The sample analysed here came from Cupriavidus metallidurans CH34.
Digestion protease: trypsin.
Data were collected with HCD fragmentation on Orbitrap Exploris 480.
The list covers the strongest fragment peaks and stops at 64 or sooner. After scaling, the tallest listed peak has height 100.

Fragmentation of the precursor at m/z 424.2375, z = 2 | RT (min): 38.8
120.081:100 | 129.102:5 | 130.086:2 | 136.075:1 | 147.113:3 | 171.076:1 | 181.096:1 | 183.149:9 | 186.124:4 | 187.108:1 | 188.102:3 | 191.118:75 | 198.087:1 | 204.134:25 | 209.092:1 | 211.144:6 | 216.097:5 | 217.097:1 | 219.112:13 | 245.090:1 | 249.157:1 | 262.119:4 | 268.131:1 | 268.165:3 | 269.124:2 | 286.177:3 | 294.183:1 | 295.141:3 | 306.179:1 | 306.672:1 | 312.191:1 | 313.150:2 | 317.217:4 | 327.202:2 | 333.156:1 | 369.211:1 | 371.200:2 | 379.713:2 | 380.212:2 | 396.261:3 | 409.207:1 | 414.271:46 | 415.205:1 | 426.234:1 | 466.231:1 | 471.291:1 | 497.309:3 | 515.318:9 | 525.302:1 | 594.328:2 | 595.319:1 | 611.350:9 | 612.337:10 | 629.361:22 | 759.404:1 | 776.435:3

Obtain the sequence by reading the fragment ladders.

The precursor ion at m/z 424.2375 carries charge 2+, so its neutral mass is 846.460 Da.

The y ladder begins at 19.018 (water plus a proton) and is read from the C-terminus:
y1 147.113: +128.095 = K
y2 204.134: +57.021 = G
y3 317.217: +113.083 = L/I
y4 414.271: +97.054 = P
y5 515.318: +101.047 = T
y6 629.361: +114.043 = N
y7 776.435: +147.074 = F
MH+ exceeds the last y ion by 71.03, corresponding to A

b ions: N-terminus first, starting mass one proton (1.007):
b2 219.112: +218.105 = perhaps A + F (order unknown)
b3 333.156: +114.044 = N

Answer: the peptide is AFNTPIGK, with calculated mass 846.460 Da. Telling L from I takes more than these masses.

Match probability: 99%
Explained peaks: y1+ 147.113; y2+ 204.134; y3+ 317.217; y4+ 414.271; y5+ 515.318; y6+ 629.361; y7+ 776.435; b2+ 219.112; b3+ 333.156; y1-H2O+ 129.102; y1-NH3+ 130.086; y2-H2O+ 186.124; y2-NH3+ 187.108; y4-H2O+ 396.261; y5-H2O+ 497.309; y5-H2O++ 249.157; y6-H2O+ 611.350; y6-NH3+ 612.337; y6-H2O++ 306.179; y6-NH3++ 306.672; y7-NH3+ 759.404; y7-H2O++ 379.713; a2+ 191.118; int. PI-CO 183.149; int. NT-CO 188.102; int. NT-H2O 198.087; int. PI 211.144; int. NT 216.097; int. FN 262.119; int. PIG 268.165; int. TPI-H2O 294.183; int. NTP-H2O 295.141; int. TPI 312.191; int. NTP 313.150; int. TPIG 369.211; int. NTPI 426.234; imm. F 120.081